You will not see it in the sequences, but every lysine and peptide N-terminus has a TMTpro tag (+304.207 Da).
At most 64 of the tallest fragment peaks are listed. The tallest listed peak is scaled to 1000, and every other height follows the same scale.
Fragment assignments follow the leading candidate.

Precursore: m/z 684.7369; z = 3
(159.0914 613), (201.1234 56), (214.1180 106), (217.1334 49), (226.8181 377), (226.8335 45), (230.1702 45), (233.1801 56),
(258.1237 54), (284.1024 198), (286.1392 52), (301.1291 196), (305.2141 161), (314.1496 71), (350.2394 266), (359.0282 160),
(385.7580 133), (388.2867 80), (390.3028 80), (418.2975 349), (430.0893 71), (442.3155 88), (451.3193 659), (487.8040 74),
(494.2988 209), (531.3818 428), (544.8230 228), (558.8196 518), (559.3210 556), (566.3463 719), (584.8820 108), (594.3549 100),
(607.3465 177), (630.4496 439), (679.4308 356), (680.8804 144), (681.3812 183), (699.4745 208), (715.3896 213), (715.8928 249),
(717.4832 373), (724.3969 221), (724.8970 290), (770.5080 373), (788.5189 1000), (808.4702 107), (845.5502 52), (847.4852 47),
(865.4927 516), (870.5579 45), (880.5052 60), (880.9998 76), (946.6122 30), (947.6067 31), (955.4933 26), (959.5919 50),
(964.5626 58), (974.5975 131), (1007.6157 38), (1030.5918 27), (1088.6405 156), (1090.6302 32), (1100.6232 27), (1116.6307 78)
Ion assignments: 159.0914: immonium W | 214.1180: internal NV | 258.1237: internal AW | 286.1392: internal VGE | 301.1291: internal WN | 305.2141: tag ion | 390.3028: a1 | 418.2975: b1 | 451.3193: y1 | 531.3818: b2 | 566.3463: y2 | 630.4496: b3 | 679.4308: y3 | 699.4745: b4-H2O | 717.4832: b4 | 770.5080: b5-H2O | 788.5189: b5 | 808.4702: y4 | 847.4852: y5-H2O | 865.4927: y5 | 964.5626: y6 | 974.5975: b6 | 1088.6405: b7
Hits: {"IIVSAWNVGELDK": "near certain"}
Modifications: only the fixed ones
Formula: C82[13C]14H156N18[15N]4O26
Precursor error: -1.1 ppm
Backbone bonds with an ion: 12 of 12
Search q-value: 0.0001
Precursor neutral mass: 2051.189 Da

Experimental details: The digestion used trypsin. What were the spectra measured on? Orbitrap Fusion Lumos.